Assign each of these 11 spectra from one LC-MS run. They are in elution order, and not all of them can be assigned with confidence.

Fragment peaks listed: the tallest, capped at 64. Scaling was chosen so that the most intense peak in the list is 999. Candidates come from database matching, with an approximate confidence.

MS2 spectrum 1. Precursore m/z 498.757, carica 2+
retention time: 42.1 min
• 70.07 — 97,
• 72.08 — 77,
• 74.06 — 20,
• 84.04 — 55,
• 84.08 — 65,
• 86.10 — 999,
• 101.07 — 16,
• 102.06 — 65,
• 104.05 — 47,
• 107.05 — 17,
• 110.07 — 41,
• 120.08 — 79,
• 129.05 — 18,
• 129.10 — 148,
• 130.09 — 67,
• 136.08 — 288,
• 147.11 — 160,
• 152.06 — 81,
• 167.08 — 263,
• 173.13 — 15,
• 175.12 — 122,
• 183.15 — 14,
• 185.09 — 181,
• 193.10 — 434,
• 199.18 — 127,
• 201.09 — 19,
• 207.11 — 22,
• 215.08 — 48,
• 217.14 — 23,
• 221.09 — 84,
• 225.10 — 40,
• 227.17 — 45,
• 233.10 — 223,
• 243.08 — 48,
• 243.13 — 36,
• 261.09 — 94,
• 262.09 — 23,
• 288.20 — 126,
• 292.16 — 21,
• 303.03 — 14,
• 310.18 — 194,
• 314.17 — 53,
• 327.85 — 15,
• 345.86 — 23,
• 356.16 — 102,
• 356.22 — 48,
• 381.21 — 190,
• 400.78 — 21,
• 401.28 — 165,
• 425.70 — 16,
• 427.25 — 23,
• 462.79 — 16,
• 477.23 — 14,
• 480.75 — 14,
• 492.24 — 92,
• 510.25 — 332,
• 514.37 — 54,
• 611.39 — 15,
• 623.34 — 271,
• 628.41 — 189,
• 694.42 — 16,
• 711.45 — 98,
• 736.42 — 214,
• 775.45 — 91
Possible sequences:
1) EMLIEAYK (99%)
Modifications: none; Monoisotopic mass: 995.4998 Da; Matched intensity: 60%; Backbone bonds with an ion: 6 of 7; Residues whose order the peaks leave open: E1-M2
Annotated peaks:
imm(E-H2O)	84.04
imm(K-NH3)	84.08
imm(L/I)	86.10
a1	102.06
imm(M)	104.05
y1-H2O	129.10
y1-NH3	130.09
imm(Y)	136.08
y1	147.11
int. LI-CO	199.18
int. EA	201.09
int. LI	227.17
a2	233.10
b2-H2O	243.08
int. IE	243.13
b2	261.09
y2-H2O	292.16
y2	310.18
int. IEA	314.17
b3-H2O	356.16
y3	381.21
int. LIEA	427.25
int. IEAY	477.23
y4-H2O	492.24
y4	510.25
y5	623.34
y6	736.42

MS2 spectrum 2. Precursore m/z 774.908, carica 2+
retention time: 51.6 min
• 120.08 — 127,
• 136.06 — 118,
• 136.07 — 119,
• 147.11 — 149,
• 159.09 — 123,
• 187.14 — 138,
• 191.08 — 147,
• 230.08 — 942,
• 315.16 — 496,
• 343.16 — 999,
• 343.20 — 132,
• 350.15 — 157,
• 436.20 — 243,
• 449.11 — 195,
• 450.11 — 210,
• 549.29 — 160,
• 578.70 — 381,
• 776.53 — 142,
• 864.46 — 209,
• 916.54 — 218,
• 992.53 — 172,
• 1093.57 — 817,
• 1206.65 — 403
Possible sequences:
1) DGGLITQTTIISSDK (99%)
Modifications: none; Monoisotopic mass: 1547.8043 Da; Matched intensity: 69%; Backbone bonds with an ion: 8 of 14; Residues whose order the peaks leave open: D1-G3, T8-I10, S12-D14
Annotated peaks:
y1	147.11
b3	230.08
a4	315.16
b4	343.16
int. ITQ	343.20
y4	436.20
y5	549.29
y8	864.46
y9	992.53
y10	1093.57
y11	1206.65

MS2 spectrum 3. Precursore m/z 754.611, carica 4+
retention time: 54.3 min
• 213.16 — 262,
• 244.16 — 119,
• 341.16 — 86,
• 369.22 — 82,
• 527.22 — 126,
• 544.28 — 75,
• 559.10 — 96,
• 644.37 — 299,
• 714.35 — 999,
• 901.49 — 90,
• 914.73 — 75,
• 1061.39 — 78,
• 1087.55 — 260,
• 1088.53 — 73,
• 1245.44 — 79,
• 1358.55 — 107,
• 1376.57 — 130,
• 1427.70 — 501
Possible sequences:
1) VIDDEDDKEVDTTLPGWGEWAGAGSKPK (60%)
Annotated peaks:
b2	213.16
y2	244.16
int. PGW	341.16
int. PGWGE	527.22
y11++	544.28
y7	644.37
y14++	714.35
y9	901.49
y11	1087.55
y14	1427.70

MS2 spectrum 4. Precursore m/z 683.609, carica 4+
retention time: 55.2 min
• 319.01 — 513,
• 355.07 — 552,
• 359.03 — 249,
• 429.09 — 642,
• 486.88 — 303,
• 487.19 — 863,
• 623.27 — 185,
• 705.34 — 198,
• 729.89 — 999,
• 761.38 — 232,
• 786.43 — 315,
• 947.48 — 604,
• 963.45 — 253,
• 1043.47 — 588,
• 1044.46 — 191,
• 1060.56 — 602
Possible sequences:
1) EAFEDKINNVIPTTVLSVDEQNKK (60%)
Annotated peaks:
y13++	729.89
y6	761.38
y14++	786.43
y8	947.48
b9-H2O	1043.47
b9-NH3	1044.46
y9	1060.56

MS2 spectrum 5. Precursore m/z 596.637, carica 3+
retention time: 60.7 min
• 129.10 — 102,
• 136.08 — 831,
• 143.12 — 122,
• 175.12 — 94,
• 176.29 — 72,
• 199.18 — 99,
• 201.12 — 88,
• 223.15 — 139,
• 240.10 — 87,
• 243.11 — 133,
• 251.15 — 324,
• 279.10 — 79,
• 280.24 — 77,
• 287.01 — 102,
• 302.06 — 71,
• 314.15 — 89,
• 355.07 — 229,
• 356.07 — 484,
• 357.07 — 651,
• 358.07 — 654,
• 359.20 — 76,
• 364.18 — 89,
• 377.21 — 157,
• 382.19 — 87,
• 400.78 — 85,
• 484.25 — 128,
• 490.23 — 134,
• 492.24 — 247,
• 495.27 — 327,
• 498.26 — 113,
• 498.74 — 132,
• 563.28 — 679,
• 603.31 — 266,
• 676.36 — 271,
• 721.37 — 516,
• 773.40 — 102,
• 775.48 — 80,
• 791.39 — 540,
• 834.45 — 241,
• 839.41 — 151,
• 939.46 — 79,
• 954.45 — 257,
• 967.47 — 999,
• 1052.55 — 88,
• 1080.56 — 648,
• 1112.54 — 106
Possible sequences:
1) HIMLPELYDIADTTR (99%)
Modifications: none; Monoisotopic mass: 1786.8924 Da; Matched intensity: 45%; Backbone bonds with an ion: 11 of 14; Residues whose order the peaks leave open: H1-I2, P5-E6
Annotated peaks:
imm(Y)	136.08
y1	175.12
a2	223.15
b2	251.15
int. YD	279.10
y3-H2O	359.20
b3-H2O	364.18
y3	377.21
b3	382.19
y4	492.24
b4	495.27
y5	563.28
y6	676.36
b6	721.37
y7	791.39
b7	834.45
y8	954.45
b9	1112.54

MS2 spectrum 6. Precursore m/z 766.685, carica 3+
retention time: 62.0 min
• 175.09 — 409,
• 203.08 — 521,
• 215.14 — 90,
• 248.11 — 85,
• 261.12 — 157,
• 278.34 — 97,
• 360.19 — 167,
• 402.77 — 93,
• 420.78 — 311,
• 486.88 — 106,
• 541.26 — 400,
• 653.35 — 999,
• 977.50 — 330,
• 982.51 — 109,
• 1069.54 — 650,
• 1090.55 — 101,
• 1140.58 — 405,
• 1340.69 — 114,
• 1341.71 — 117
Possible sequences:
1) AMMSENMYSLASSEIPMHIR (90%)
Modifications: none; Monoisotopic mass: 2297.0313 Da; Matched intensity: 61%; Backbone bonds with an ion: 6 of 19; Residues whose order the peaks leave open: A1-M2, M3-Y8, S9-L10, S13-I15, P16-R20
Annotated peaks:
a2	175.09
b2	203.08
y5	653.35
y8	982.51
y9	1069.54
y10	1140.58
y12	1340.69

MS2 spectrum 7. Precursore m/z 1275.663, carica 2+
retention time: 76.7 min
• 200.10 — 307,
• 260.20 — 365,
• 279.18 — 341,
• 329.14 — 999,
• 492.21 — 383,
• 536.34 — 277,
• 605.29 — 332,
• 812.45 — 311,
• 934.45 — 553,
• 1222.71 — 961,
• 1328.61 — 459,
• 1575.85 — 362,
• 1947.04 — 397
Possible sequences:
1) AQEYIDAALDHTPTLVEFYILK (90%)
Modifications: none; Monoisotopic mass: 2549.3054 Da; Matched intensity: 88%; Backbone bonds with an ion: 10 of 21; Residues whose order the peaks leave open: A1-Q2, D6-L9, D10-T12, P13-V16, Y19-I20, L21-K22
Annotated peaks:
b2	200.10
y2	260.20
b3	329.14
b4	492.21
y4	536.34
b5	605.29
y6	812.45
b17++	934.45
y10	1222.71
b12	1328.61
y13	1575.85

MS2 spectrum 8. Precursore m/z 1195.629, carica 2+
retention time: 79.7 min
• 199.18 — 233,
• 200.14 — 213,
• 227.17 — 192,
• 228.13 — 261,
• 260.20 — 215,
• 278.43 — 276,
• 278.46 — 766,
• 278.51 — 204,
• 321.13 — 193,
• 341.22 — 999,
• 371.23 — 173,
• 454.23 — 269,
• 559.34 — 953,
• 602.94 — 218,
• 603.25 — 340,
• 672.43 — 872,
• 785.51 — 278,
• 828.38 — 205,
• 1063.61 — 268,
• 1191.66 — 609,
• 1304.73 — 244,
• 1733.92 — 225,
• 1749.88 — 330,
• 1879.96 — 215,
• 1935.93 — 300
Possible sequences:
1) IINLGESDNEIQYDILGLEIK isolated at M+1 (90%)
Modifications: none; Monoisotopic mass: 2388.2424 Da; Matched intensity: 68%; Backbone bonds with an ion: 11 of 20; Residues whose order the peaks leave open: G5-E6, S7-E10, Y13-D14, G17-E19, I20-K21
Annotated peaks:
a2	199.18
int. IN-CO	200.14
b2	227.17
int. IN	228.13
y2	260.20
b3	341.22
y3-H2O	371.23
y5	559.34
y6	672.43
y7	785.51
y9	1063.61
y10	1191.66
y11	1304.73
y15	1749.88
y17	1935.93

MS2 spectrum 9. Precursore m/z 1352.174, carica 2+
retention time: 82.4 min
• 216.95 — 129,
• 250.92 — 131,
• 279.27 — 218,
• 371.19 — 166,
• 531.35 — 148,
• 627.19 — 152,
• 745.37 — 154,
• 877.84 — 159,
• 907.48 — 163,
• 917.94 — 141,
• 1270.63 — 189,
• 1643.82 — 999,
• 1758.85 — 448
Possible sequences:
1) TSSILNESIDPYLSFEFNDISIAK (90%)
Modifications: none; Monoisotopic mass: 2702.3327 Da; Matched intensity: 71%; Backbone bonds with an ion: 6 of 23; Residues whose order the peaks leave open: T1-E7, S8-I9, P11-L13, S14-E16, F17-D19, I20-K24
Annotated peaks:
b4-H2O	371.19
y5	531.35
b7	745.37
y8	907.48
y11	1270.63
y14	1643.82
y15	1758.85

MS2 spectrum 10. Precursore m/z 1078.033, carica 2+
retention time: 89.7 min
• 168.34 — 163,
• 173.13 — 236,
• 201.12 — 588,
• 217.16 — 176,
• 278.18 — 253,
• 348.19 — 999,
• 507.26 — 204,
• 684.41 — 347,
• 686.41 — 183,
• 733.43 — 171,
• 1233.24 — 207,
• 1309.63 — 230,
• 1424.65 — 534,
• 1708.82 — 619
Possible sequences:
1) SIFVGNLDFEEIEESLWK (90%)
Modifications: none; Monoisotopic mass: 2154.0521 Da; Matched intensity: 65%; Backbone bonds with an ion: 5 of 17; Residues whose order the peaks leave open: S1-I2, G5-L7, F9-K18
Annotated peaks:
a2	173.13
b2	201.12
b3	348.19
y10	1309.63
y11	1424.65
y14	1708.82

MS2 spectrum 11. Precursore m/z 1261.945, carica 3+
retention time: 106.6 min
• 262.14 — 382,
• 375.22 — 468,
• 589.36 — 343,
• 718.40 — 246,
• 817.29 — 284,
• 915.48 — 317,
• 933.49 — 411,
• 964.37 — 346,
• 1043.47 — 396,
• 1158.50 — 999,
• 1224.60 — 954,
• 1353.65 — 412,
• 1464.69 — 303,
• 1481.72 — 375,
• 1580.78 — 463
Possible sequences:
1) IDTLTELFPDWTSDDLIDIVQEYDDLETIIDK (90%)
Modifications: none; Monoisotopic mass: 3782.8190 Da; Matched intensity: 70%; Backbone bonds with an ion: 9 of 31; Residues whose order the peaks leave open: I1-F8, P9-I19, Y23-L26, T28-I29, D31-K32
Annotated peaks:
y2	262.14
y3	375.22
y5	589.36
y6	718.40
b8-H2O	915.48
b8	933.49
y10	1224.60
y11	1353.65
y12-NH3	1464.69
y12	1481.72
y13	1580.78

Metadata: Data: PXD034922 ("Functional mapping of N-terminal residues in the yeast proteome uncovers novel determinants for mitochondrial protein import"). Sampled organism(s): Saccharomyces cerevisiae. Experimental condition: strain: BY4741; material: cells; genotype: ARD1-protein A tagged; treatment: bait Ard1p (NatA); extract: IgG affinity purification of translating ribosomes (sel-TRAP). The enzyme used for digestion was trypsin. Acquisition details: instrument Q Exactive, fragmentation HCD.